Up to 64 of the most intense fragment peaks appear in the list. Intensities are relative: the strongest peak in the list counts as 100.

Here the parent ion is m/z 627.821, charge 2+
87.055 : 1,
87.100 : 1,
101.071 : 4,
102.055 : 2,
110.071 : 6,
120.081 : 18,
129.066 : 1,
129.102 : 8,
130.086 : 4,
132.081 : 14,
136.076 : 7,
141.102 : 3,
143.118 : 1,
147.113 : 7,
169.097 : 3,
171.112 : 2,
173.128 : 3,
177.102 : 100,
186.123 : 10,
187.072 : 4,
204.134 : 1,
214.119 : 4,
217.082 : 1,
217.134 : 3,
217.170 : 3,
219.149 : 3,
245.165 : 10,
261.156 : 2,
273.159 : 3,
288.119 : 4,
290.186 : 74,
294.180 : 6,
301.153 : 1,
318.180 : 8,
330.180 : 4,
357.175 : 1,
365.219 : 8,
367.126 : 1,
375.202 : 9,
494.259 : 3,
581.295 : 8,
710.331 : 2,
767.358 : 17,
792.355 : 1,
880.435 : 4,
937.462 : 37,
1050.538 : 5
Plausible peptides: {"[Carbamidomethyl]-FLGLGESEAFK": "80%", "something else": "20%"}
Precursor neutral mass: 1253.627 Da
Peaks accounted for:
87.055 : 1 (none),
87.100 : 1 (none),
101.071 : 4 (none),
102.055 : 2 (imm(E)),
110.071 : 6 (none),
120.081 : 18 (imm(F)),
129.066 : 1 (none),
129.102 : 8 (y1-H2O),
130.086 : 4 (y1-NH3),
132.081 : 14 (none),
136.076 : 7 (none),
141.102 : 3 (none),
143.118 : 1 (int. LG-CO),
147.113 : 7 (y1),
169.097 : 3 (none),
171.112 : 2 (int. LG),
173.128 : 3 (none),
177.102 : 100 (a1),
186.123 : 10 (none),
187.072 : 4 (int. GE),
204.134 : 1 (none),
214.119 : 4 (none),
217.082 : 1 (int. ES),
217.134 : 3 (none),
217.170 : 3 (none),
219.149 : 3 (none),
245.165 : 10 (none),
261.156 : 2 (none),
273.159 : 3 (none),
288.119 : 4 (int. SEA),
290.186 : 74 (a2),
294.180 : 6 (y2),
301.153 : 1 (none),
318.180 : 8 (b2),
330.180 : 4 (none),
357.175 : 1 (int. GLGE),
365.219 : 8 (y3),
367.126 : 1 (none),
375.202 : 9 (b3),
494.259 : 3 (y4),
581.295 : 8 (y5),
710.331 : 2 (y6),
767.358 : 17 (y7),
792.355 : 1 (none),
880.435 : 4 (y8),
937.462 : 37 (y9),
1050.538 : 5 (y10)

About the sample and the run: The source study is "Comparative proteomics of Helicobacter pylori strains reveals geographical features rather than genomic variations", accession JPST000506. Enzyme used for proteolysis: trypsin.